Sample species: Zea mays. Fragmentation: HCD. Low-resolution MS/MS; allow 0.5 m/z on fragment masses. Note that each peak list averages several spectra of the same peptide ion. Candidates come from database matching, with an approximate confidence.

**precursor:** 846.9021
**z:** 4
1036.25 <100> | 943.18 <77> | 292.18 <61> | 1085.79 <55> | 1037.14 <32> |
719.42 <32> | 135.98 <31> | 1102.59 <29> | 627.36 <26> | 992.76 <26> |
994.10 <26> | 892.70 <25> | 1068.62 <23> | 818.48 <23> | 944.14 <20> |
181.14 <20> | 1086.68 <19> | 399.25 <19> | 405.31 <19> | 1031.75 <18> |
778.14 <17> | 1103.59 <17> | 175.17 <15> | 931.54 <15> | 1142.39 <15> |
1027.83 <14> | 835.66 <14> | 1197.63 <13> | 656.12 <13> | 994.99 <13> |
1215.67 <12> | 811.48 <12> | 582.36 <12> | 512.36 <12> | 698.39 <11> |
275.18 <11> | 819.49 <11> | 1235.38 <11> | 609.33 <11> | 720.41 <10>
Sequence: YQLPGEDLDALVSVTNDEDLEHLVHEYDR 99%
Modifications: none
Chemical formula: C147H222N38O54
Matched intensity: 73%
Order not shown by the fragments: Y1-Q2, P4-L8, D9-A10, E18-L20, E26-D28
What each peak is: 135.98 imm Y | 175.17 y(1) | 275.18 b(2)-NH3 | 292.18 b(2) | 405.31 b(3) | 582.36 y(4) | 656.12 y(10)++ or y(16)-H2O+++ | 719.42 y(5) | 720.41 y(5) isotope | 778.14 y(12)++ | 818.48 y(6) | 819.49 y(6) isotope | 835.66 y(13)++ | 892.70 y(14)++ | 931.54 y(7) | 943.18 y(15)++ | 992.76 y(16)++ | 1036.25 y(17)++ | 1068.62 y(8) | 1085.79 y(18)++ | 1102.59 b(10) | 1103.59 b(10) isotope | 1142.39 y(19)++ | 1197.63 y(9) | 1215.67 b(11) | 1235.38 y(21)++